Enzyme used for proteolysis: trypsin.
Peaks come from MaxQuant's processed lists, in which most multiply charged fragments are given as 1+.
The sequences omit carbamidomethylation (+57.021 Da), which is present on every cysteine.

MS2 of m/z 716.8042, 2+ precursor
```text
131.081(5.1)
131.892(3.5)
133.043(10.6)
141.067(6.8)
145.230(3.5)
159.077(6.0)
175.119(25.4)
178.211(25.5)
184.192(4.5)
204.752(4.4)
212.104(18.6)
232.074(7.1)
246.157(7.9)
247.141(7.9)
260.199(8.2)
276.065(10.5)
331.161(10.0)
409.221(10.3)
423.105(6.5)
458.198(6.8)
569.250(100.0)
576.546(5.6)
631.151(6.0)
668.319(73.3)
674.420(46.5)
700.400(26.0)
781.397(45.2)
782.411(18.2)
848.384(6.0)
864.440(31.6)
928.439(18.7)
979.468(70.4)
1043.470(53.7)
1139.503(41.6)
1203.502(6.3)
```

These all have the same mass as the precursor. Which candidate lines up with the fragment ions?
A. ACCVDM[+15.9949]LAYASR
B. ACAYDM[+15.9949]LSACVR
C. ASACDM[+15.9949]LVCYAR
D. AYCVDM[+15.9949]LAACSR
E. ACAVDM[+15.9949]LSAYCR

The answer is ASACDM[+15.9949]LVCYAR, option C. The counts of b and y ions that match are 2 for A, 2 for B, 10 for C, 1 for D and 3 for E.

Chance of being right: 0.99
Fragment assignments:
131.08: a2
133.04: Imm-C(cam)
141.07: b2-H2O
159.08: b2
175.12: y1
212.10: b3-H2O
232.07: internal AC
246.16: y2
276.07: internal CD
409.22: y3
569.25: y4
668.32: y5
781.40: y6
864.44: y7-CH4SO
928.44: y7
979.47: y8-CH4SO
1043.47: y8
1139.50: y9-CH4SO
1203.50: y9